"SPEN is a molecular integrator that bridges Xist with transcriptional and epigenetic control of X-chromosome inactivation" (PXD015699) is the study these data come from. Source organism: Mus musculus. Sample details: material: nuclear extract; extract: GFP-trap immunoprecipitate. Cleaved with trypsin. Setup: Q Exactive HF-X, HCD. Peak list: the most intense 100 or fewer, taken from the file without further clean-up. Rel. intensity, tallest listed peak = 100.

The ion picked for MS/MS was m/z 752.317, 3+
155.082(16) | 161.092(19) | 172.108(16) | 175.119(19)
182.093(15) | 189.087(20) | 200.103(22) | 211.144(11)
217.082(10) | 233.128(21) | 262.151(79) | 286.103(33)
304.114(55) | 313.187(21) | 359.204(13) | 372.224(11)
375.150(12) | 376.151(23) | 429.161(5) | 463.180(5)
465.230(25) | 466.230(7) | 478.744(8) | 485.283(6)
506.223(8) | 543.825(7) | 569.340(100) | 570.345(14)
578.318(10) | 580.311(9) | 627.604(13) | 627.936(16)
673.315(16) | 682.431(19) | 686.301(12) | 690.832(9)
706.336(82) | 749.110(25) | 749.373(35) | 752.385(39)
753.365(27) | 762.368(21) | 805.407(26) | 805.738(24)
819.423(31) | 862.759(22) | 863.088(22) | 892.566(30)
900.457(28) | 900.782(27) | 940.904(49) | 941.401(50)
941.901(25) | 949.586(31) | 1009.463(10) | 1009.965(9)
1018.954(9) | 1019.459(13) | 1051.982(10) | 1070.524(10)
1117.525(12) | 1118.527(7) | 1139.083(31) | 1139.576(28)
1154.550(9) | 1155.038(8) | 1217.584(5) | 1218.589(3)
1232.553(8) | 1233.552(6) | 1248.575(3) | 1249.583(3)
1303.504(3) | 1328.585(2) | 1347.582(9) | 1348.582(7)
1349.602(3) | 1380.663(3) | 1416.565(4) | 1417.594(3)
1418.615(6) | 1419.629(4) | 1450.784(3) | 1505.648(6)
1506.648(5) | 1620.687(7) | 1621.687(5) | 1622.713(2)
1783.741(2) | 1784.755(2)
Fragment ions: 304.11 (b3), 941.40 (y17++ 13C), 940.90 (y17++), 286.10 (b3-H2O), 465.23 (y5), 941.90 (y17++ 13C2), 376.15 (internal PYD), 189.09 (b2), 161.09 (a2), 375.15 (b4), 1117.53 (y10), 578.32 (y6), 1347.58 (y12), 1232.55 (y11), 1348.58 (y12 13C), 1620.69 (y15), 1118.53 (y10 13C), 466.23 (y5 13C), 1233.55 (y11 13C), 1505.65 (y14), 1418.62 (y13), 1621.69 (y15 13C), 1506.65 (y14 13C), 463.18 (internal PYDS), 1419.63 (y13 13C), 1783.74 (y16), 1784.76 (y16 13C)
Best match: TSDAPYDSADDWSEHISSSGK
How sure: 0.99
Formula: C94H135N25O40 | Monoisotopic mass: 2253.9298 Da | From protein: WW domain-containing adapter protein with coiled-coil (Wac, Q924H7) | Position in protein: 124-144 | Protein's organism: Mus musculus | Neutral mass: 2253.929 Da